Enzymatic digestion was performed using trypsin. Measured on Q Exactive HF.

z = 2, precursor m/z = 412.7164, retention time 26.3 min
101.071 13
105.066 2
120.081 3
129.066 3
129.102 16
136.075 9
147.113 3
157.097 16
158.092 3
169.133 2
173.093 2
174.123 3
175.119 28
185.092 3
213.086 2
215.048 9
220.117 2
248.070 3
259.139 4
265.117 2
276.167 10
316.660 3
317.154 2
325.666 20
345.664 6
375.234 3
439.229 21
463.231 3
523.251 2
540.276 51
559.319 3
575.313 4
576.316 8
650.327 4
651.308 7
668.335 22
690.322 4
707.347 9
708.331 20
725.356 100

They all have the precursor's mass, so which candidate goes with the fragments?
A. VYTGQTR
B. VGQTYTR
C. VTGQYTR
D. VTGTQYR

B. Matching the b and y ions to the spectrum gives 4 for A, 7 for B, 5 for C and 3 for D.

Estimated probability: 99%
Identified fragments: 175.12 [y1] | 276.17 [y2] | 439.23 [y3] | 540.28 [y4] | 668.34 [y5] | 725.36 [y6] | 157.10 [b2] | 158.09 [y1-NH3] | 259.14 [y2-NH3] | 523.25 [y4-NH3] | 651.31 [y5-NH3] | 325.67 [y5-H2O++] | 707.35 [y6-H2O] | 708.33 [y6-NH3] | 129.10 [a2] | 265.12 [int TY] | 101.07 [immonium Q] | 136.08 [immonium Y]